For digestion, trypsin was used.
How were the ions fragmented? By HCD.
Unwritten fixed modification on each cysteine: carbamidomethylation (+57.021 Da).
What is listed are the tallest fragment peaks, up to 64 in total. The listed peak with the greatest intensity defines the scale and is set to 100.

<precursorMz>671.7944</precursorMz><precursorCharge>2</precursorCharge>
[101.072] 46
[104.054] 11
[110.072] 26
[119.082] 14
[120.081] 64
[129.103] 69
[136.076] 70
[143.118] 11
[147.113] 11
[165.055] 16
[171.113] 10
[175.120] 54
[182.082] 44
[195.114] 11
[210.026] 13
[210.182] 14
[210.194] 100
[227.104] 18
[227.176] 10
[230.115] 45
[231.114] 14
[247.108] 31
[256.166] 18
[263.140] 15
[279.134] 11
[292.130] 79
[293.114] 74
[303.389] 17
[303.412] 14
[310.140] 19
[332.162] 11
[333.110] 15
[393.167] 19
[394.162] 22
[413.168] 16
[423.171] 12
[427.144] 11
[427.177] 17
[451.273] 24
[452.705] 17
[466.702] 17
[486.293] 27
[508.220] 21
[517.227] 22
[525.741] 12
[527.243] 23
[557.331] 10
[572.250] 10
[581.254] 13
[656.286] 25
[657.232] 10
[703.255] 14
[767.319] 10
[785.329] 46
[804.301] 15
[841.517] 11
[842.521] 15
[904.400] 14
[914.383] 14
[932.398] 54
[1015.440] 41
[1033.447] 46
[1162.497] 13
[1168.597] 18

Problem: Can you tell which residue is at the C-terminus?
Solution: It is tyrosine (Y).

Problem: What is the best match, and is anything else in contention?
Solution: KTCHEEFTQY (0.99)

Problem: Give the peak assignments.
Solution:
| m/z | ion |
|---|---|
| 101.072 | imm. Q |
| 110.072 | imm. H |
| 120.081 | imm. F |
| 136.076 | imm. Y |
| 182.082 | y1 |
| 230.115 | int TQ |
| 292.130 | y2-H2O |
| 293.114 | y2-NH3 |
| 310.140 | y2 |
| 393.167 | b6^2+ |
| 394.162 | y3-NH3 |
| 427.144 | int CHE |
| 466.702 | b7^2+ |
| 508.220 | b8-H2O^2+ |
| 517.227 | b8^2+ |
| 527.243 | b4 |
| 572.250 | b9-H2O^2+ |
| 581.254 | b9^2+ |
| 656.286 | b5 |
| 767.319 | b6-H2O |
| 785.329 | b6 |
| 904.400 | a7 |
| 914.383 | b7-H2O |
| 932.398 | b7 |
| 1015.440 | b8-H2O |
| 1033.447 | b8 |

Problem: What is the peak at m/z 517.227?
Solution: m/z 517.227 is assigned as b8^2+, that is, the first 8 residues (KTCHEEFT), charge 2+.